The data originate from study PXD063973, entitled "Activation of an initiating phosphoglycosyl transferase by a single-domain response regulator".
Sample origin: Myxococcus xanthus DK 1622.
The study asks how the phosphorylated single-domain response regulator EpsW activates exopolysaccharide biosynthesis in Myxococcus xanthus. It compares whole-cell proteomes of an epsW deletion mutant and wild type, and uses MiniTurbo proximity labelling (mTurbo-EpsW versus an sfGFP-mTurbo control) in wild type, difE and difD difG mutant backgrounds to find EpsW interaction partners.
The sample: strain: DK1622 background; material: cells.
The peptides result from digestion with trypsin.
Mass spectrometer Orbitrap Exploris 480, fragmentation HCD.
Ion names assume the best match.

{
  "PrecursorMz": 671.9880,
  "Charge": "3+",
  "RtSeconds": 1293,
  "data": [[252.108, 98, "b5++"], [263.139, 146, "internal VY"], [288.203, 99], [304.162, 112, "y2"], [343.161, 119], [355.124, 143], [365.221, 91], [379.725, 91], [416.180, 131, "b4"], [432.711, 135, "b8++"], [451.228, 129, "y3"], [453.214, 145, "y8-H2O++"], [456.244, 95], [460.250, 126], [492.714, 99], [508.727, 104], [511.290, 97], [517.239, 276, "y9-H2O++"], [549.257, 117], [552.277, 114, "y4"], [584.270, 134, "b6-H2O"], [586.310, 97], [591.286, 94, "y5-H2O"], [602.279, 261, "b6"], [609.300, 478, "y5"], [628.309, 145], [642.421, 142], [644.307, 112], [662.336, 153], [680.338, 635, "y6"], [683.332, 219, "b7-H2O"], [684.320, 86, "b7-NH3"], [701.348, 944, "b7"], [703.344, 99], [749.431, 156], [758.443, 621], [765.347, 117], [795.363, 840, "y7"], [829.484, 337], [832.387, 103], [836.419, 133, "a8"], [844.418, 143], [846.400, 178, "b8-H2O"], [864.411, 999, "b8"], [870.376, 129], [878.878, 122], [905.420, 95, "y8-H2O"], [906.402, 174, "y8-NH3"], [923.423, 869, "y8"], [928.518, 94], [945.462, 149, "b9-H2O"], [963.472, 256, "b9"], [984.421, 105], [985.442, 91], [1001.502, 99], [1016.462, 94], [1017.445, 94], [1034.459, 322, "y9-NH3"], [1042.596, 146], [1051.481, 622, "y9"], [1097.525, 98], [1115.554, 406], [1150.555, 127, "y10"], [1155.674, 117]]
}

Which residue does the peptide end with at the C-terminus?
Arginine, symbol R.

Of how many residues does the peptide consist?
The peptide is 18 residues long.

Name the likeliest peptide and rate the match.
N(deam)GKDSVVYVQQDAGTFER (confidence 98%)

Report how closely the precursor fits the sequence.
By calculation the m/z is 671.9886, which means an error of -0.9 ppm.

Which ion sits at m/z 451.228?
The m/z 451.228 peak is y3, meaning the last 3 residues (FER), charge 1+.